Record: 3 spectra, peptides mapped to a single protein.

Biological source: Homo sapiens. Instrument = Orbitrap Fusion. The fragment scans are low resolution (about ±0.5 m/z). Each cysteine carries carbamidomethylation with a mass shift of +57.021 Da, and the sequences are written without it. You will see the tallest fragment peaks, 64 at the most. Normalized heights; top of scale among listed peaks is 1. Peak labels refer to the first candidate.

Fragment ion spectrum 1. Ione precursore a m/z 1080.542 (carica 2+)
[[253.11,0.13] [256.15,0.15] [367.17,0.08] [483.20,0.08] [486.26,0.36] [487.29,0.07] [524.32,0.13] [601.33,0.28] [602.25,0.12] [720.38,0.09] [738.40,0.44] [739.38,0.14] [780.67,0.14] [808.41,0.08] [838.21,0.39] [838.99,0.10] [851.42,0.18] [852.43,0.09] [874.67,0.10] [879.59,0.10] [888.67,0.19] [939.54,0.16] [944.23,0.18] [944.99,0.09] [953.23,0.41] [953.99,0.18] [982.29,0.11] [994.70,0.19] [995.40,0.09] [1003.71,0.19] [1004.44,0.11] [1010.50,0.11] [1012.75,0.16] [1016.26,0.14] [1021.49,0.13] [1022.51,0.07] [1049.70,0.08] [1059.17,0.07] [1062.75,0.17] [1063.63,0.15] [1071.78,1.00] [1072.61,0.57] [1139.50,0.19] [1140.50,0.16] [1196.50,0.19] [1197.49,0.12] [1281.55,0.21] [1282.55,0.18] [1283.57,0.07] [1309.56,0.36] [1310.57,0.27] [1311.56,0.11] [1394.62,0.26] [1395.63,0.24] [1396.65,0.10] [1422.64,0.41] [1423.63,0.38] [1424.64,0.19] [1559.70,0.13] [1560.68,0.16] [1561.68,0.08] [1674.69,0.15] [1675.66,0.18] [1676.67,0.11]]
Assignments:
ion	m/z
y2	256.15
y4	486.26
y5	601.33
y6	738.40
y7	851.42
y9	1021.49
y18(2+)	1016.26
b4	524.32
b7	808.41
b8	939.54
b9	1010.50
b10	1139.50
b11	1196.50
b12	1309.56
b13	1422.64
b14	1559.70
b15	1674.69
b15(2+)	838.21
b17(2+)	953.23
y6-H2O	720.38
y9-NH3	1004.44
precursor-H2O(2+)	1071.78
y4 isotope	487.29
y5 isotope	602.25
y6 isotope	739.38
y7 isotope	852.43
y9 isotope	1022.51
b10 isotope	1140.50
b11 isotope	1197.49
b12 isotope	1310.57
b13 isotope	1423.63
b14 isotope	1560.68
b15 isotope	1675.66
Best match: ER[+10.0083]VEAVNMAEGIIHDTETK[+8.0142] [confident]

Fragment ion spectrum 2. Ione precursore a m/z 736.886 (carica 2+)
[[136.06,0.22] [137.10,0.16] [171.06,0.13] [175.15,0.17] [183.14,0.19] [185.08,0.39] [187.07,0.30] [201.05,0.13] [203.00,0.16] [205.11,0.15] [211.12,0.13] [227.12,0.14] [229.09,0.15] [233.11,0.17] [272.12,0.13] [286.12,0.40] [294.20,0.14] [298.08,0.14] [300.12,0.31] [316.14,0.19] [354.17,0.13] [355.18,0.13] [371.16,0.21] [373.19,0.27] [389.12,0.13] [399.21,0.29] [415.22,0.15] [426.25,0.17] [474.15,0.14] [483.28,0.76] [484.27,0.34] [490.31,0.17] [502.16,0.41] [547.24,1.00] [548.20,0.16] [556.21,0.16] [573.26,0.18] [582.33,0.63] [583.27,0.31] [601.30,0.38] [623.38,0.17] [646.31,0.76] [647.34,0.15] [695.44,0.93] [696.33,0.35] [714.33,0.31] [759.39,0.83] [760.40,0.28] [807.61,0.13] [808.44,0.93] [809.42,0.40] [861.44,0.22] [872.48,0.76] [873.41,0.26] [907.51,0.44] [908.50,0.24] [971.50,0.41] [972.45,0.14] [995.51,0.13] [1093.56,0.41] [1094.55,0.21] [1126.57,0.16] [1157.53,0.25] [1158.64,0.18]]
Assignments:
ion	m/z
y1	185.08
y2	286.12
y4	490.31
y5	547.24
y6	646.31
y7	759.39
y8	872.48
y9	971.50
y11	1157.53
b2	203.00
b3	316.14
b4	373.19
b5	502.16
b6	601.30
b7	714.33
y3-H2O	415.22
b3-H2O	298.08
a2	175.15
a5	474.15
a6	573.26
y5 isotope	548.20
y6 isotope	647.34
y7 isotope	760.40
y8 isotope	873.41
y9 isotope	972.45
y11 isotope	1158.64
Best match: SDIGEVILVGGM[+15.9949]TR[+10.0083] [confident]

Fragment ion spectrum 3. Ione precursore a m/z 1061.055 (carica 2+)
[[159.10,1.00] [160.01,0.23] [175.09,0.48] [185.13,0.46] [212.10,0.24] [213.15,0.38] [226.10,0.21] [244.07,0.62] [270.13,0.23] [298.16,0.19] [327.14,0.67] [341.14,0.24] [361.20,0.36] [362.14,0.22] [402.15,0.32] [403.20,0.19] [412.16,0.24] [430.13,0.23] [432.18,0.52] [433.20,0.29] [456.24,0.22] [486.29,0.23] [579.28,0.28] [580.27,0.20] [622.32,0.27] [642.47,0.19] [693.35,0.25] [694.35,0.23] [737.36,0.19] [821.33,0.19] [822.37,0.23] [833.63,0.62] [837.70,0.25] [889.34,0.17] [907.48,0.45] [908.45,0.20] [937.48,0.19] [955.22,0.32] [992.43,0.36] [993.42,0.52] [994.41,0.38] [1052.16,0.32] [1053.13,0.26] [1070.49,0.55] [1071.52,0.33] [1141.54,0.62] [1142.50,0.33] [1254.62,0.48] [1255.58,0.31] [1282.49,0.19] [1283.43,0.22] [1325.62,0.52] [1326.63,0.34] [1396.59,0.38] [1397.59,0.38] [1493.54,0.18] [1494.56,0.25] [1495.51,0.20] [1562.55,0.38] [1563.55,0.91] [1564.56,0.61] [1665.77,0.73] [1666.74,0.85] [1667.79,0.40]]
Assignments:
ion	m/z
y2	270.13
y4	486.29
y5	622.32
y6	737.36
y8	907.48
y9	1070.49
y10	1141.54
y11	1254.62
y12	1325.62
y13	1396.59
y16	1665.77
y16(2+)	833.63
y18(2+)	955.22
b2	213.15
b3	327.14
b4	456.24
a2	185.13
precursor-H2O(2+)	1052.16
y8 isotope	908.45
y9 isotope	1071.52
y10 isotope	1142.50
y11 isotope	1255.58
y12 isotope	1326.63
y13 isotope	1397.59
y16 isotope	1666.74
Best match: VINEPTAAALAYGLDK[+8.0142]SEDK[+8.0142] [confident]

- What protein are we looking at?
  Stress-70 protein, mitochondrial (HSPA9, P38646).

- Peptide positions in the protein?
  VINEPTAAALAYGLDKSEDK (219-238), SDIGEVILVGGMTR (378-391), ERVEAVNMAEGIIHDTETK (577-595).

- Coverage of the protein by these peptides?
  The coverage comes to 53 of 679 residues, or 8%.